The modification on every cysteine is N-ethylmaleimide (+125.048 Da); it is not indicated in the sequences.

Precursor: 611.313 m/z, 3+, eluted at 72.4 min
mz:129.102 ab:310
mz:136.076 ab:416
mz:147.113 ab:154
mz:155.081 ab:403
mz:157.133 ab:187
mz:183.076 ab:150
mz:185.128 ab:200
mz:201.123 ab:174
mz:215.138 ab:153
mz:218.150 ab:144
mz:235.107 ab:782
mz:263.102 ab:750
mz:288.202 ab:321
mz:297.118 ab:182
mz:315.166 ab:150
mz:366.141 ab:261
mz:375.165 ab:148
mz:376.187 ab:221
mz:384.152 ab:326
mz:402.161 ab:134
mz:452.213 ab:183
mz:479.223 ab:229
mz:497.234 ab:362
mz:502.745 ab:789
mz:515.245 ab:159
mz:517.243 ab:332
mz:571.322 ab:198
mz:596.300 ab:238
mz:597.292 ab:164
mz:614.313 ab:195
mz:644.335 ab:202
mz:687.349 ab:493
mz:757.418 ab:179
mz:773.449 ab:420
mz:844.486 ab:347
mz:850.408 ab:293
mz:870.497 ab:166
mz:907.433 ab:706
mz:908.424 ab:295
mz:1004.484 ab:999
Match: EANSIVITPGYGLCAAK
Assignment confidence: 0.99
Could also be: -
Mods: only the fixed ones
Calculated monoisotopic mass: 1830.9186 Da
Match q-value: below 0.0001
Source protein: proton-translocating NAD(P)(+) transhydrogenase (Nnt, A0A8I6A0P0)
Position in protein: 978-994
Protein's organism: Rattus norvegicus
Order taken from the database: E1-S4, I7-T8, G12-L13, C14-A15
Labelled peaks: 147.113 = y1 | 218.150 = y2 | 517.243 = y4 | 687.349 = y6 | 850.408 = y7 | 907.433 = y8 | 1004.484 = y9 | 502.745 = y9++ | 402.161 = b4 | 515.245 = b5 | 614.313 = b6 | 129.102 = y1-H2O | 201.123 = y2-NH3 | 183.076 = b2-H2O | 297.118 = b3-H2O | 384.152 = b4-H2O | 497.234 = b5-H2O | 596.300 = b6-H2O | 597.292 = b6-NH3 | 155.081 = int PG | 215.138 = int IT | 315.166 = int NSI | 375.165 = int PGYG | 136.076 = imm Y

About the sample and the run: In terms of species, the sample is from Rattus norvegicus. The sample: material: cardiac mitochondria; treatment: ex vivo ischemia-reperfusion; medium: hyperglycemic Krebs-Henseleit buffer. The proteins were cleaved with trypsin. Source instrument: Q Exactive HF.